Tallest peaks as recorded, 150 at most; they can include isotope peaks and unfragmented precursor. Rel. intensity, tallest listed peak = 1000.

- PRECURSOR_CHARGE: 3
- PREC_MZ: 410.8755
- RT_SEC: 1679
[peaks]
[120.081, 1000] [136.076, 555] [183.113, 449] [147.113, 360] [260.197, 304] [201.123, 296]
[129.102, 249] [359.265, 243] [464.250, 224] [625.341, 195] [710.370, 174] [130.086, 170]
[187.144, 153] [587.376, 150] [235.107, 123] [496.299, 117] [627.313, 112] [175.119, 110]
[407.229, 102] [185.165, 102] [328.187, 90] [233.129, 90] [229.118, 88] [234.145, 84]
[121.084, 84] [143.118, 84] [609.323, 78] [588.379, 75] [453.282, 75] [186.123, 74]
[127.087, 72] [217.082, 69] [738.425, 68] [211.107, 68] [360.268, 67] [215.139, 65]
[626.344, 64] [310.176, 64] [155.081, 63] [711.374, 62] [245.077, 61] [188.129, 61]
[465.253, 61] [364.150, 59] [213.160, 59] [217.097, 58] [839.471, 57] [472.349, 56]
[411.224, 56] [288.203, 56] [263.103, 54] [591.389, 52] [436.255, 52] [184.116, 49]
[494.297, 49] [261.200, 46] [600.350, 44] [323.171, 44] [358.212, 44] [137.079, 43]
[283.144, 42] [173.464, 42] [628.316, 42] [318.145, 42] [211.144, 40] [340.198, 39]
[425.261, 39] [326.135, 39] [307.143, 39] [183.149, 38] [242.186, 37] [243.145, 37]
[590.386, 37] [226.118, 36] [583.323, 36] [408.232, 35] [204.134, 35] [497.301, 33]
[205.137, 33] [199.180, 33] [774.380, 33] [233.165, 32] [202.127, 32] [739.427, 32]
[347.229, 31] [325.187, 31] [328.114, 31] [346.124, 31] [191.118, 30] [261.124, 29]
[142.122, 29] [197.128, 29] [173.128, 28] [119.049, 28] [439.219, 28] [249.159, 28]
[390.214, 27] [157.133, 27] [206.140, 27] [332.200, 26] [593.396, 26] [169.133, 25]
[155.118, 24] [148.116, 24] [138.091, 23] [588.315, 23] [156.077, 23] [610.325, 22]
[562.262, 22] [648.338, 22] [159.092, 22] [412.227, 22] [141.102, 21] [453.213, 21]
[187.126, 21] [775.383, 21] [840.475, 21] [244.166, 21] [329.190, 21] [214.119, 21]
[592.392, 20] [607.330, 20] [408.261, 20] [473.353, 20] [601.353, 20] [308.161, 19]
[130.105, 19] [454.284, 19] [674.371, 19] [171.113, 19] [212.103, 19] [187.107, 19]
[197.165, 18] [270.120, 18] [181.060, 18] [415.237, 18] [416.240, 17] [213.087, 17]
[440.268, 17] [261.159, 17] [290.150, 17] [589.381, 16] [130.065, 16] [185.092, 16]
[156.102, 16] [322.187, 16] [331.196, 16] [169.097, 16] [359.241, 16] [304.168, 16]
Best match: FDETIEAHIR, probability 99%
Modified residues: none
Elemental formula: C54H83N15O18
Matched intensity: 22%
Bond coverage: 8 of 9
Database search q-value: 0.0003
Neutral mass: 1229.605 Da
Residues whose order the peaks leave open: F1-D2
Matched peaks: 175.12 = y1 | 288.20 = y2 | 425.26 = y3 | 496.30 = y4 | 625.34 = y5 | 738.43 = y6 | 839.47 = y7 | 263.10 = b2 | 607.33 = y5-H2O | 304.17 = y5-H2O^2 | 235.11 = a2 | 364.15 = a3 | 322.19 = int(AHI) | 328.11 = int(DET-H2O) | 346.12 = int(DET) | 120.08 = Imm-F | 121.08 = Imm-F isotope | 497.30 = y4 isotope | 626.34 = y5 isotope | 739.43 = y6 isotope | 840.48 = y7 isotope

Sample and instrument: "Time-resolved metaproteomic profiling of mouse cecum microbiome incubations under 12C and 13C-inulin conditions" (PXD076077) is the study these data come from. The enzyme used for digestion was trypsin. Instrument and fragmentation method: Orbitrap Fusion, HCD.